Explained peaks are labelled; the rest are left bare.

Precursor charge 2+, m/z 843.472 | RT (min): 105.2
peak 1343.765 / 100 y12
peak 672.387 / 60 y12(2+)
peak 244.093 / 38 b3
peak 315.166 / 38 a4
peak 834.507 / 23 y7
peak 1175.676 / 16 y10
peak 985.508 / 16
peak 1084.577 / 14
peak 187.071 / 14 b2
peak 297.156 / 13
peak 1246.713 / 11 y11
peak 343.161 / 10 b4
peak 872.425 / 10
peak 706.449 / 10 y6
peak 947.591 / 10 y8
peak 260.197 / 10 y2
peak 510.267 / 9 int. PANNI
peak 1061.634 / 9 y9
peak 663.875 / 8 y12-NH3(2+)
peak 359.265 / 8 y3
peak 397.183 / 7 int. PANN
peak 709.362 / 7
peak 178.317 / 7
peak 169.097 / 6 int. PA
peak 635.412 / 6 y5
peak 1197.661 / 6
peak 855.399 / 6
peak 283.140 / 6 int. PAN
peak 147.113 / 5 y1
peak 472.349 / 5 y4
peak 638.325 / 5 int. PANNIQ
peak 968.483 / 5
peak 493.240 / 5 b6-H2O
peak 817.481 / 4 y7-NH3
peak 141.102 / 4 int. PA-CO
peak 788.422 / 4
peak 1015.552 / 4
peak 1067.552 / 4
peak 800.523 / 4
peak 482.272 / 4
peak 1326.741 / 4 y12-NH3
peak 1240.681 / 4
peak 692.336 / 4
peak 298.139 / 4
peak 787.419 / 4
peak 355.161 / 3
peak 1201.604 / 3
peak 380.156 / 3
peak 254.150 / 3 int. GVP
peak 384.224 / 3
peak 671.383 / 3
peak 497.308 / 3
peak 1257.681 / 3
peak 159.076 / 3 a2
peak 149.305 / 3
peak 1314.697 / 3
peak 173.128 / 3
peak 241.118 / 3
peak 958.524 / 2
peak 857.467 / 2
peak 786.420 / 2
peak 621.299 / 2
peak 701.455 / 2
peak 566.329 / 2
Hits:
1. GEGVPANNIQAYIVLK, probability 0.90
Mods: none | Elemental formula: C76H124N20O23 | Share of listed intensity explained: 73% | Cleavages seen: 14 of 15 | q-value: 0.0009 | Neutral mass: 1684.929 Da

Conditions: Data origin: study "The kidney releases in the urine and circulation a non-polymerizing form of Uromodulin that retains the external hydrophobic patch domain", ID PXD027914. The sample: organism: Homo sapiens; method: Orbitrap Fusion Lumos, trypsin digest, EThcD. Peptides were generated by digestion with trypsin. Fragment ions were generated by HCD.